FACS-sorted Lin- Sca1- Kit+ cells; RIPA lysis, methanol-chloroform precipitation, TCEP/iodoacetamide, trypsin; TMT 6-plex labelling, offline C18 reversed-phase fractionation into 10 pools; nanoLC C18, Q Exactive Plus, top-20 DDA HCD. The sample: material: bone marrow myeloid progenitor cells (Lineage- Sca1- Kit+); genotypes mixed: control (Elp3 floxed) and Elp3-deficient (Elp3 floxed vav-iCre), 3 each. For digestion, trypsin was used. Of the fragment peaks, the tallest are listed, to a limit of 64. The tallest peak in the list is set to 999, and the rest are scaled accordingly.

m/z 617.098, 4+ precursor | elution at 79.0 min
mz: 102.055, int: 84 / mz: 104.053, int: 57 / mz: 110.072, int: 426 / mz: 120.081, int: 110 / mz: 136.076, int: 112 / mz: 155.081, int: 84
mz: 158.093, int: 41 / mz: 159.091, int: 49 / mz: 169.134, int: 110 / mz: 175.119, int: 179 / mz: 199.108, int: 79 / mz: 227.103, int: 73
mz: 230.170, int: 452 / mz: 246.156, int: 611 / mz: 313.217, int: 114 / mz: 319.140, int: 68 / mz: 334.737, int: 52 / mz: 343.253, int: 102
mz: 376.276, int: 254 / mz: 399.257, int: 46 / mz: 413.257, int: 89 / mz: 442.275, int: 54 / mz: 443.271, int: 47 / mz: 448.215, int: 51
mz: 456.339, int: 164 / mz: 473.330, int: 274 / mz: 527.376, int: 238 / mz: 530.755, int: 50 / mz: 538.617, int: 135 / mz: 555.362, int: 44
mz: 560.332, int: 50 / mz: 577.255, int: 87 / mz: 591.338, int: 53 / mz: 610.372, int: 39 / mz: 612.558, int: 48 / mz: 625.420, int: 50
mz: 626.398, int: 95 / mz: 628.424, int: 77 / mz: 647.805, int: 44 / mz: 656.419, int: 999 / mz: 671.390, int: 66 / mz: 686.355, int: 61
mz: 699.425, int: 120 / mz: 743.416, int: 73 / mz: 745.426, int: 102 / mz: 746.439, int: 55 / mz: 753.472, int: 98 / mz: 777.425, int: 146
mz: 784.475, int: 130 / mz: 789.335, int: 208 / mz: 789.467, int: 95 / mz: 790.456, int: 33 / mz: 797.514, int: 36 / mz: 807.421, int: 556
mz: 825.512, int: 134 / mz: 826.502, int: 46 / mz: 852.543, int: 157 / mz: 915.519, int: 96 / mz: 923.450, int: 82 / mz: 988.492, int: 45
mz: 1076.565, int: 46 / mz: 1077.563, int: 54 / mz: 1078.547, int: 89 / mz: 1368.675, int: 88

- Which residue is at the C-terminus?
  Arginine, written R.

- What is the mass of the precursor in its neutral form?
  2464.363 Da, obtained as 4 × (m/z − 1.00728).

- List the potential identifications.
  (+229.16)-LLAEPVPGIK(+229.16)AEPDESN(+0.98)AR 0.99

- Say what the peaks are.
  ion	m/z
b4	656.419
y2	246.156
y13^2	807.421
whole tag	230.170
b3	527.376
y7	789.335
y1	175.119
b2	456.339
b6	852.543
y13^3	538.617
b1	343.253
b5	753.472
y5	577.255
int(PG)	155.081
Imm-E	102.055
int(EP-CO)	199.108
a4	628.424
int(EP)	227.103
y4	448.215
int(PGIK(+229.16))	625.420
y1-NH3	158.093

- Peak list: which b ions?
  b1, b2, b3, b4, b5 and b6.

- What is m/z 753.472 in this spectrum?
  m/z 753.472: b5, the first 5 residues (LLAEP), charge 1+.

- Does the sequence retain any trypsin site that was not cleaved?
  1 in total, after K10.